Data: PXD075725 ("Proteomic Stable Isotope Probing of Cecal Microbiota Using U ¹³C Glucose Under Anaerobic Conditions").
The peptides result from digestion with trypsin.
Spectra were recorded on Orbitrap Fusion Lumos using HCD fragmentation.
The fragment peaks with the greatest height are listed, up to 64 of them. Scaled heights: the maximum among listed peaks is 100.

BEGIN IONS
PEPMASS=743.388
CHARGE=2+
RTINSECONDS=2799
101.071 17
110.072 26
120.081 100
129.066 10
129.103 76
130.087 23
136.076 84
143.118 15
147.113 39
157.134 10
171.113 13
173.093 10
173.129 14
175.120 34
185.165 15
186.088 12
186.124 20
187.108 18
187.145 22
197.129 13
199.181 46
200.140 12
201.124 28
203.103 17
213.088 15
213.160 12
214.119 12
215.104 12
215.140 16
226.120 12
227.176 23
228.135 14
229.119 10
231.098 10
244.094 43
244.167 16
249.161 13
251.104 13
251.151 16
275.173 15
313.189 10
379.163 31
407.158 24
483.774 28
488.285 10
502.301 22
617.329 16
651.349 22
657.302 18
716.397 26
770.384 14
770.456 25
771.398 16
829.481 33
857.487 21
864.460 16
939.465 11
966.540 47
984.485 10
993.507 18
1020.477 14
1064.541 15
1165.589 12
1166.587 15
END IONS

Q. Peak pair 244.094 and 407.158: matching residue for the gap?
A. The two peaks differ by 163.064; this matches tyrosine (Y), residue mass 163.063.

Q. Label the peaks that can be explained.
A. 136.076 imm. Y, 129.103 y1-18, 966.540 y9, 244.094 b3, 147.113 y1, 829.481 y8, 379.163 a4, 201.124 y2-17, 483.774 y9^2, 110.072 imm. H, 716.397 y7, 407.158 b4, 130.087 y1-17, 502.301 y5, 657.302 b6, 101.071 a2, 617.329 y6, 275.173 y3, 770.384 b7, 200.140 y2-18, 984.485 b9, 129.066 b2

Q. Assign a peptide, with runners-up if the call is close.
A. GADYIHLVDLNGAK (99%)
Probably mixed in: LGFTAENVYNQVK/2 at m/z 741.88, with 171.113 b2, 488.285 y4, 651.349 y5, 864.460 y7, 993.507 y8, 1064.541 y9, 1165.589 y10